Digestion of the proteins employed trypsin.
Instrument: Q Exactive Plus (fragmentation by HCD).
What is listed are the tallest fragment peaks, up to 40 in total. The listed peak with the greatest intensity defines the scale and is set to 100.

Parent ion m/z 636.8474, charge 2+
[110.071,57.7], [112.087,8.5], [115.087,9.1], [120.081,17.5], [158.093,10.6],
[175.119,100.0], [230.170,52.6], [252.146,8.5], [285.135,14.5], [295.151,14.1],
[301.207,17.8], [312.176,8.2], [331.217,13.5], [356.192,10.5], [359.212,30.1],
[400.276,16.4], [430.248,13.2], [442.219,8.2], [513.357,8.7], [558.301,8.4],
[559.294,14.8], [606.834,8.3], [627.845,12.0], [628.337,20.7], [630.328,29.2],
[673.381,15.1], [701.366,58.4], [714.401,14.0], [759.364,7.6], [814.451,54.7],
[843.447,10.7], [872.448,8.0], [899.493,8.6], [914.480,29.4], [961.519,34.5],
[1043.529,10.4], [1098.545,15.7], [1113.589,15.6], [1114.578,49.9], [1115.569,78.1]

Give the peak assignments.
{"y1": 175.119, "y2": 312.176, "y6": 714.401, "y7": 843.447, "y8": 914.480, "b1": 359.212, "b2": 430.248, "b3": 559.294, "b4": 630.328, "b5": 701.366, "b6": 814.451, "b7": 961.519, "y1-NH3": 158.093, "y2-NH3": 295.151, "y3-NH3": 442.219, "a1": 331.217, "p-H2O^2": 627.845, "p-NH3^2": 628.337, "internal FH": 285.135, "immonium H": 110.071, "immonium R-NH3": 112.087, "immonium F": 120.081, "intact tag": 230.170}

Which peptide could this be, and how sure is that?
[TMT6plex]-EAEAAIFHR 99%

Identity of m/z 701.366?
The peak at m/z 701.366 is b5: the first 5 residues (EAEAA), charge 1+.

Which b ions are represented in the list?
b1, b2, b3, b4, b5, b6 and b7.

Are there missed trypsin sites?
Count: 0.

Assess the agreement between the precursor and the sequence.
We calculate m/z 636.8485, so the error is -1.8 ppm.